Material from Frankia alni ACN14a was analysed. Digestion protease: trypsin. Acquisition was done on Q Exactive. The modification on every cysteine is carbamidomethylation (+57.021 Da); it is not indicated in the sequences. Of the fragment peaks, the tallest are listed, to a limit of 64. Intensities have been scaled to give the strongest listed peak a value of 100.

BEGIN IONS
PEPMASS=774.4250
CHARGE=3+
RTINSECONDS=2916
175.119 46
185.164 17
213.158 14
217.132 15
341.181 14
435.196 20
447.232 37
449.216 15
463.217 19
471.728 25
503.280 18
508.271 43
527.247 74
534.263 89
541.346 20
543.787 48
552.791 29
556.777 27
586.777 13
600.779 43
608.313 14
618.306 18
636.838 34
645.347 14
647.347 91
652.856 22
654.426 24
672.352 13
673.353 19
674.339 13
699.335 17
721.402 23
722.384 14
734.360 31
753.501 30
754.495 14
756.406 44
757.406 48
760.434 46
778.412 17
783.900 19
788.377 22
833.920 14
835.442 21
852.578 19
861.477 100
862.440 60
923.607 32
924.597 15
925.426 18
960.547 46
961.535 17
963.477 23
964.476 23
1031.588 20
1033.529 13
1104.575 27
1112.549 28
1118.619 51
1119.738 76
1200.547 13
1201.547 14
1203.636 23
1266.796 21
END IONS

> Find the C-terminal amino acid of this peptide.
That is glycine (G).

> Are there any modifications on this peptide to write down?
Modifications to report: none.

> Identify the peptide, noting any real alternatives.
#1 TALAHNIGGPTAVSAVTILSSQRG (confident)

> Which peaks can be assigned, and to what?
y4	447.232
b11-H2O(2+)	508.271
y5	534.263
b12-H2O(2+)	543.787
b12(2+)	552.791
b6	608.313
b14-H2O(2+)	636.838
y6	647.347
b15-H2O(2+)	672.352
b7	721.402
b16-NH3(2+)	722.384
y7	760.434
b8	778.412
b9	835.442
y8	861.477
y9	960.547
y10	1031.588
b11	1033.529
b12	1104.575
y11	1118.619
b13	1203.636
Probably mixed in: YRDPQQHQFPVAVVLVVPAR, charge 3, m/z 773.76; its peaks: y1 175.119, b3 435.196, y5 541.346, y6 654.426, y7 753.501, y9 923.607, b7 925.426, b9 1200.547, y12 1266.796